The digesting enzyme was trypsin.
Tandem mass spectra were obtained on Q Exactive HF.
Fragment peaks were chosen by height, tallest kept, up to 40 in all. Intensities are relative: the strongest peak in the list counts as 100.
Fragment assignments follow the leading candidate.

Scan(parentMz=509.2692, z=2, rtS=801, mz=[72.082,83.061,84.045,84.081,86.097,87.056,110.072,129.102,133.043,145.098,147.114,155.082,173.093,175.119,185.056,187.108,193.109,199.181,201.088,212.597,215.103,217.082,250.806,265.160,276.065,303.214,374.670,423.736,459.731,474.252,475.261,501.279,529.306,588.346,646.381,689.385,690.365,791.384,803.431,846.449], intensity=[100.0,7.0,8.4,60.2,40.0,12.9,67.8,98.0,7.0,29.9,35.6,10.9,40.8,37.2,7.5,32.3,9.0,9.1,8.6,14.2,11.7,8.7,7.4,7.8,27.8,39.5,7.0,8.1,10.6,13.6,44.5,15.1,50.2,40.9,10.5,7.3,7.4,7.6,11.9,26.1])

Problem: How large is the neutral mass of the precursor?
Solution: The calculation (m/z − 1.00728) × 2 returns 1016.524 Da.

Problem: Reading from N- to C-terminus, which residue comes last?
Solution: Lysine [K].

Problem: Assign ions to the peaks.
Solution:
y1: 147.114
y2: 303.214
y4: 475.261
y5: 588.346
y6: 689.385
y7: 803.431
y8^2: 459.731
b2: 215.103
y1-H2O: 129.102
a2: 187.108
immonium V: 72.082
immonium K-NH3: 84.081
immonium L/I: 86.097
immonium N: 87.056

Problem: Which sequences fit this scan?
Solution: VDNTLGDRK
Match probability: 99%

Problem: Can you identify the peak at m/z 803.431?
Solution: The peak at m/z 803.431 is assigned to y7, which represents the last 7 residues (NTLGDRK), charge 1+.

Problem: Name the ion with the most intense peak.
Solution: The ion at m/z 72.082 is immonium V, corresponding to the immonium ion of valine.

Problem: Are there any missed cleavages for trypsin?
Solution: The sequence shows 1: after R8.

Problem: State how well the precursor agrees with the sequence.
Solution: The theoretical value, m/z 509.2698, yields a relative error of -1.2 ppm.